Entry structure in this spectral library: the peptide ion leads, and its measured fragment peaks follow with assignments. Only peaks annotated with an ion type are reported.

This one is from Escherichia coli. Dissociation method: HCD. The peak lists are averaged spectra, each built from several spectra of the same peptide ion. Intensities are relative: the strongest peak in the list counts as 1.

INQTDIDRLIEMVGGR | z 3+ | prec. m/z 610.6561
(158.092,0.07) = y_1-NH3
(175.119,0.19) = y_1
(199.181,0.06) = internal LI-CO
(200.140,0.09) = a_2
(211.108,0.16) = b_2-NH3
(215.139,0.06) = internal IE-CO
(227.175,0.06) = internal LI
(228.135,0.28) = b_2
(230.114,0.05) = internal QT
(243.109,0.12) = internal NQ
(243.134,0.06) = internal IE
(272.135,0.08) = y_3-NH3
(289.162,0.21) = y_3
(356.191,0.06) = b_3
(388.231,0.16) = y_4
(515.795,0.38) = y_9^2
(519.272,0.29) = y_5
(573.310,0.16) = y_10^2
(629.851,0.55) = y_11^2
(648.314,0.39) = y_6
(687.365,0.56) = y_12^2
(728.882,0.06) = y_13-H2O^2
(729.380,0.06) = y_13-NH3^2
(737.888,0.95) = y_13^2
(761.399,0.11) = y_7
(792.913,0.26) = y_14-H2O^2
(793.408,0.48) = y_14-NH3^2
(801.918,0.82) = y_14^2
(849.933,0.06) = y_15-H2O^2
(850.426,0.30) = y_15-NH3^2
(858.939,1.00) = y_15^2
(874.483,0.09) = y_8
Estimated confidence: high, 99%

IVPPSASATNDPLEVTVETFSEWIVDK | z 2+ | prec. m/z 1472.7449
(213.159,0.05) = b_2
(262.139,0.07) = y_2
(282.145,0.04) = internal PPS
(353.182,0.07) = internal PPSA
(361.208,0.10) = y_3
(474.292,0.08) = y_4
(511.251,0.05) = internal PPSASA
(565.335,0.02) = b_6
(660.372,0.09) = y_5
(723.406,0.03) = b_8
(789.414,0.03) = y_6
(876.450,0.08) = y_7
(1023.514,0.05) = y_8
(1124.560,0.07) = y_9
(1253.605,0.09) = y_10
(1352.673,0.04) = y_11
(1357.671,0.05) = y_25-H2O^2
(1366.676,0.53) = y_25^2
(1367.175,1.00) = y_25^2 M+1
(1453.721,0.12) = y_12
(1552.789,0.06) = y_13
(1681.833,0.03) = y_14
(1891.976,0.25) = y_16
(2007.009,0.04) = y_17
(2121.046,0.03) = y_18
(2222.090,0.03) = y_19
(2223.088,0.05) = y_19 M+1
(2380.171,0.02) = y_21
(2635.297,0.02) = y_24
Estimated confidence: high, 99%

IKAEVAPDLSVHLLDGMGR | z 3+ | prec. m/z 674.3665
(175.119,0.42) = y_1
(242.186,0.46) = b_2
(313.223,0.18) = b_3
(326.171,0.18) = internal PDL
(371.192,0.18) = internal AEVA
(420.202,0.80) = y_4
(449.731,0.27) = y_8^2
(535.228,0.26) = y_5
(599.324,0.27) = y_11^2
(636.672,0.26) = y_18^3
(648.312,0.65) = y_6
(705.363,1.00) = y_13^2
(740.881,0.54) = y_14^2
(761.396,0.61) = y_7
(790.417,0.16) = y_15^2
(854.937,0.12) = y_16^2
(890.456,0.38) = y_17^2
(898.456,0.71) = y_8
(997.522,0.19) = y_9
(1084.557,0.32) = y_10
(1197.641,0.16) = y_11
(1409.719,0.60) = y_13
Estimated confidence: high, 99%